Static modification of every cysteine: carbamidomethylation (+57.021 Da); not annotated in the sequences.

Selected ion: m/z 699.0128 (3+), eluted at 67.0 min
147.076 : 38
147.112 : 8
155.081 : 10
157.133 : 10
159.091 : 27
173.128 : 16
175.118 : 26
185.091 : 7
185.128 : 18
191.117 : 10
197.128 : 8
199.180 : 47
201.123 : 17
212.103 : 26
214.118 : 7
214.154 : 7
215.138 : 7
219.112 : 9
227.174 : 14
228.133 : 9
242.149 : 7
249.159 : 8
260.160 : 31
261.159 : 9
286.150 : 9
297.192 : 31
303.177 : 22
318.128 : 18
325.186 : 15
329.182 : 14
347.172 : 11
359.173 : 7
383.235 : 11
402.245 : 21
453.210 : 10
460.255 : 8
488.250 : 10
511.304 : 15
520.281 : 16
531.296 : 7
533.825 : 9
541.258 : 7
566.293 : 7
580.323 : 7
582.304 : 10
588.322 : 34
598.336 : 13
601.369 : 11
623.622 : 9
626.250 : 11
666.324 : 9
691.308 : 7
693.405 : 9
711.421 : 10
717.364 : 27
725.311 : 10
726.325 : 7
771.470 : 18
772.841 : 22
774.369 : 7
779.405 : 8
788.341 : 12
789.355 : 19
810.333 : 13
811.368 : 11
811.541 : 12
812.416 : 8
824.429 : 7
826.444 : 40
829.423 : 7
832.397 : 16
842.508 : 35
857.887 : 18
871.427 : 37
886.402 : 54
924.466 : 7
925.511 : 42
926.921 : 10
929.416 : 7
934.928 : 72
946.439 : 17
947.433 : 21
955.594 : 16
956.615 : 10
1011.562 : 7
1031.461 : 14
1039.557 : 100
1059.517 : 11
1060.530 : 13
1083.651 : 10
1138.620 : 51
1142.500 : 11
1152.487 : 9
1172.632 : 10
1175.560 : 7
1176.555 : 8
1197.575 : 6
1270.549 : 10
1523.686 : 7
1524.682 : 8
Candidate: IIPGGIYNADLNDEWVQR and a sodium ion in place of a proton (+21.982 Da), position not fixed by the fragments
ID confidence: 0.90
Other contenders: none
From protein: Cystatin-SN (CST1, P01037)
Residues: 29-46
Observed mass: 2094.017 Da
Fragment annotation: 159.091 = immonium W, 175.118 = y1, 199.180 = a2, 212.103 = internal PGG, 227.174 = b2, 228.133 = internal GGI, 286.150 = y2-NH3, 303.177 = y2, 325.186 = internal IPGG, 402.245 = y3, 488.250 = internal PGGIY, 588.322 = y4, 623.622 = y16^3, 691.308 = y11^2, 717.364 = y5, 772.841 = y12^2, 832.397 = y6, 857.887 = y14^2, 886.402 = y15^2, 929.416 = y7-NH3, 934.928 = y16^2, 946.439 = y7, 1059.517 = y8

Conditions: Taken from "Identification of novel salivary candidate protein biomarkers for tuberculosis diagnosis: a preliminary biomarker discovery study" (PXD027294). Sample origin: Homo sapiens. Sample conditions: material: saliva. Proteins were digested with trypsin. Instrument: Q Exactive; fragmentation: HCD.